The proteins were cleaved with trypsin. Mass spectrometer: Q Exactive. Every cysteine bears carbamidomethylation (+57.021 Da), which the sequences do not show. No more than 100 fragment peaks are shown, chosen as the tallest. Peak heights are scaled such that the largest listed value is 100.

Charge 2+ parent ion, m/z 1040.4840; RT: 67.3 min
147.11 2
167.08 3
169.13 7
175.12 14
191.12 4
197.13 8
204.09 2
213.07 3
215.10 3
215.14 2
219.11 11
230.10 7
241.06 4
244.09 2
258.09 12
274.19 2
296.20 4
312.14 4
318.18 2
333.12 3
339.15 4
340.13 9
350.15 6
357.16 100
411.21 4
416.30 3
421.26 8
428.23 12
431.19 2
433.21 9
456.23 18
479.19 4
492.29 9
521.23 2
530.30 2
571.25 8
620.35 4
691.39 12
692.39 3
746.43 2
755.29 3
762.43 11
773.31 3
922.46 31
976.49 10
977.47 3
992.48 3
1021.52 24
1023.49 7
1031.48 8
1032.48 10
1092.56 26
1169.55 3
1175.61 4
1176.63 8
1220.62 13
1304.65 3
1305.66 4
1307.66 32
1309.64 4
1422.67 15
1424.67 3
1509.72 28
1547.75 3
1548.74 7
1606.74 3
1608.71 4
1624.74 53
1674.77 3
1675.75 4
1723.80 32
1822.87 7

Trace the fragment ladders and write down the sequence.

For the precursor at m/z 1040.4840 in charge state 2+, the neutral mass is 2078.953 Da.

We read the y series from the C-terminus, starting from water plus a proton (19.018):
y1 175.12: +156.10 = R
y2 274.19: +99.07 = V
y3 421.26: +147.07 = F
y4 492.29: +71.03 = A
y5 620.35: +128.06 = Q
y6 691.39: +71.04 = A
y7 762.43: +71.04 = A
y8 922.46: +160.03 = C(+57.02)
y9 1021.52: +99.06 = V
y10 1092.56: +71.04 = A
y11 1220.62: +128.06 = Q
y12 1307.66: +87.04 = S
y13 1422.67: +115.01 = D
y14 1509.72: +87.05 = S
y15 1624.74: +115.02 = D
y16 1723.80: +99.06 = V
y17 1822.87: +99.07 = V
Delta mass, final y ion to intact peptide (MH+): 257.09 = a gap consistent with C(+57.02) + P, or E + Q

b series, N-terminal residue first, counted from a proton (1.007):
b2 258.09: +257.08 = a gap consistent with C(+57.02) + P, or E + Q
b3 357.16: +99.07 = V
b4 456.23: +99.07 = V
b5 571.25: +115.02 = D
b7 773.31: +202.06 = a gap consistent with A + M, or D + S

So far the sequence reads [257.08]VVDSDSQAVCAAQAFVR, with masses in place of the unread parts.

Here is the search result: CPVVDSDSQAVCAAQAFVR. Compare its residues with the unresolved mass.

257.08: C(cam)P, 257.083 by calculation
Its calculated mass is 2078.951 Da, and the precursor gives 2078.953.

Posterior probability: 99%
Peaks accounted for: 357.16 b3, 1624.74 y15, 1307.66 y12, 1723.80 y16, 922.46 y8, 1509.72 y14, 1092.56 y10, 1021.52 y9, 456.23 b4, 1422.67 y13, 175.12 y1, 1220.62 y11, 691.39 y6, 258.09 b2, 428.23 a4, 762.43 y7, 219.11 internal AF, 492.29 y4, 1031.48 precursor-H2O^2, 571.25 b5, 197.13 internal PV, 421.26 y3, 230.10 a2, 169.13 internal PV-CO, 1822.87 y17, 339.15 b3-H2O, 620.35 y5, 191.12 internal AF-CO, 296.20 internal PVV, 1606.74 y15-H2O, 215.10 internal VD, 755.29 b7-H2O, 773.31 b7, 318.18 internal AFV, 274.19 y2